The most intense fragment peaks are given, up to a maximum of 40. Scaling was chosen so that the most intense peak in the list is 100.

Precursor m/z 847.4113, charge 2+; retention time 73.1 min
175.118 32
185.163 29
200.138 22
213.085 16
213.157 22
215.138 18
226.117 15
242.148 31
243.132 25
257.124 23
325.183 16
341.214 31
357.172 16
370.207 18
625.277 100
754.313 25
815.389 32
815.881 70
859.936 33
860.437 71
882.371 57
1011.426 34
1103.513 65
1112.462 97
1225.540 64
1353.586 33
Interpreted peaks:
175.118  y1
625.277  y5
754.313  y6
882.371  y7
1011.426  y8
1112.462  y9
1225.540  y10
1353.586  y11
213.157  b2
341.214  b3
185.163  a2
215.138  int. LT
242.148  int. LQ
257.124  int. QQ
370.207  int. LQQ
Potential peptides:
1. VLQQLTEQEPCYSR [99%]
Precursor error: -3.6 ppm | Precursor neutral mass: 1692.808 Da

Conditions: Cleavage enzyme: trypsin. Measured on Q Exactive.